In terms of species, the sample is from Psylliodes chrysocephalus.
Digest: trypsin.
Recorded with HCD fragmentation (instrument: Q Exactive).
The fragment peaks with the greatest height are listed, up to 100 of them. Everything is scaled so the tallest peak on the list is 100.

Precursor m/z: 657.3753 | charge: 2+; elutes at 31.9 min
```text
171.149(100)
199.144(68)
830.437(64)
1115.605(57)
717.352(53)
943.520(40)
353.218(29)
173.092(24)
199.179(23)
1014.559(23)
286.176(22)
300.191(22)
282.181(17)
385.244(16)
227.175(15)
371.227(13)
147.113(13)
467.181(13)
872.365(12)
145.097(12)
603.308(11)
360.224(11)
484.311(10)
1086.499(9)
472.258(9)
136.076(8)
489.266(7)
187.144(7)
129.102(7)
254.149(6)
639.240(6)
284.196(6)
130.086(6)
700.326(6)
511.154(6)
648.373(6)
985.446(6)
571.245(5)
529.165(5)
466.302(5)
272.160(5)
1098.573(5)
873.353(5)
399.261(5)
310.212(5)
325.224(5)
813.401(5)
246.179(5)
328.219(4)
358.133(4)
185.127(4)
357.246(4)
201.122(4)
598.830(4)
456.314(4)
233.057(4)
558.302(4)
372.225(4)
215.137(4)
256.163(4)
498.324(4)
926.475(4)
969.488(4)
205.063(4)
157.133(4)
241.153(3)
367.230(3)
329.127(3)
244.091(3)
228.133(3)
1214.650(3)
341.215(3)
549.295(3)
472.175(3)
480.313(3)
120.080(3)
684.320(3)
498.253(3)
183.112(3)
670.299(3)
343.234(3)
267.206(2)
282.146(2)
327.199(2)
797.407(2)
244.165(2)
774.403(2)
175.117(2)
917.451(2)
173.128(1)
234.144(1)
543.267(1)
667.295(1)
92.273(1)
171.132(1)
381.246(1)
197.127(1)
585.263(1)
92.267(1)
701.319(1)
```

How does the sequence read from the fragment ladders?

Precursor at m/z 657.3753 and 2+, hence neutral mass 1312.736 Da.

From a start of water plus a proton (19.018), the y ions read from the C-terminal end:
y1 147.113: +128.095 = K
y2 246.179: +99.066 = V
y3 360.224: +114.045 = N
y4 489.266: +129.042 = E
y5 603.308: +114.042 = N
y6 717.352: +114.044 = N
y7 830.437: +113.085 = L/I
y8 943.520: +113.083 = L/I
y9 1014.559: +71.039 = A
y10 1115.605: +101.046 = T
Interval from the last y ion to the full peptide (MH+): 198.14 = possibly V + V

Here is the b series, read from the N-terminus and starting from a proton (1.007):
b2 199.144: +198.137 = possibly V + V
b3 300.191: +101.047 = T
b4 371.227: +71.036 = A
b5 484.311: +113.084 = L/I

From these steps alone: (198.137 Da)TALLNNENVK. L = Leu or Ile.

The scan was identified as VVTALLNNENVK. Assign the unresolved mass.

VV accounts for the 198.137 gap (calc. 198.137).
Calculated mass 1312.735 Da; observed 1312.736 Da.

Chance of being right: 0.99
Peak identities: y1-H2O (129.10), y1-NH3 (130.09), internal-TA-CO (145.10), y1 (147.11), internal-AL-CO (157.13), a2 (171.15), internal-TA (173.09), internal-VT-CO (173.13), internal-VT-H2O (183.11), internal-AL (185.13), b2 (199.14), internal-LL-CO (199.18), internal-VT (201.12), internal-LL (227.18), internal-LN (228.13), internal-NE (244.09), y2 (246.18), internal-VTA-H2O (254.15), internal-VTA (272.16), b3-H2O (282.18), internal-TAL (286.18), b3 (300.19), internal-LLN (341.22), a4 (343.23), b4-H2O (353.22), internal-NNE (358.13), y3 (360.22), b4 (371.23), internal-VTAL (385.24), internal-TALL (399.26), a5 (456.31), b5-H2O (466.30), internal-NNEN (472.18), y8^2+ (472.26), b5 (484.31), y4 (489.27), y10-H2O^2+ (549.30), y10^2+ (558.30), y11-H2O^2+ (598.83), y5 (603.31), prec-H2O^2+ (648.37), y6-NH3 (700.33), y6 (717.35), y7 (830.44), y8 (943.52), y9 (1014.56), y10-NH3 (1098.57), y10 (1115.61)